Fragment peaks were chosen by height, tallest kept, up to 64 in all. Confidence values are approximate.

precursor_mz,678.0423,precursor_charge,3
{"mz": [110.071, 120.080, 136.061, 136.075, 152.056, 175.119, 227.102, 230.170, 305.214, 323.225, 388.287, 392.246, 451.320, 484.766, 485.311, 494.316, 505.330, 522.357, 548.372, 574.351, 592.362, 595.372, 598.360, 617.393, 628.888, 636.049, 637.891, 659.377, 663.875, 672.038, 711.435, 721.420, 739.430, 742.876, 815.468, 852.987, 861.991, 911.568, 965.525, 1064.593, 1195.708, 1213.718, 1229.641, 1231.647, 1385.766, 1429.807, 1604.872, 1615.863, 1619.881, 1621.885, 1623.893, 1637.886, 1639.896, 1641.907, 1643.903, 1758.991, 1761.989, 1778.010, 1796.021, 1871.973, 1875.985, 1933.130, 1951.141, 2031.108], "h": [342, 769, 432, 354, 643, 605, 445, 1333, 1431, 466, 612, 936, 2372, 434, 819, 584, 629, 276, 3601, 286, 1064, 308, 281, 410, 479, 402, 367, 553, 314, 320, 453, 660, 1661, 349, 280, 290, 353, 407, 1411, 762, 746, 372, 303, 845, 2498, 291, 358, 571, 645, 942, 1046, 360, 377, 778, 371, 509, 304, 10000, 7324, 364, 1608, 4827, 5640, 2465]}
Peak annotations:
  451.32 y1
  548.37 y2
  484.77 y5++
  392.25 b1
  505.33 b2
  592.36 b3
  739.43 b4
  965.53 b6
  1064.59 b7
  659.38 b9++
  742.88 b10++
  617.39 y3-H3PO4
  485.31 y6-H3PO4++
  1195.71 y8-H3PO4
  598.36 y8-H3PO4++
  1429.81 y10-H3PO4
  574.35 b3-H2O
  721.42 b4-H2O
  711.44 a4
  672.04 prec-H2O+++
  120.08 F immonium
  305.21 tag ion
Suggested sequence: (+304.21)-SISFPEVPRS(+79.97)PK(+304.21)
Assignment confidence: high
PTMs: a TMTpro tag on the N-terminus, phosphorylation on S10 and a TMTpro tag on K12
Calculated mass: 2031.1051 Da
Mass error: -0.0 ppm
Source protein: Supervillin (Svil, Q8K4L3)

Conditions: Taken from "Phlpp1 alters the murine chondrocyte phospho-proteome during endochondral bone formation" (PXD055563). The analysed material came from Mus musculus. Sample conditions: material: chondrocytes; extract: phosphopeptide enriched (Fe-NTA); fraction: 08. Protease used: trypsin. Acquired on Orbitrap Fusion Lumos.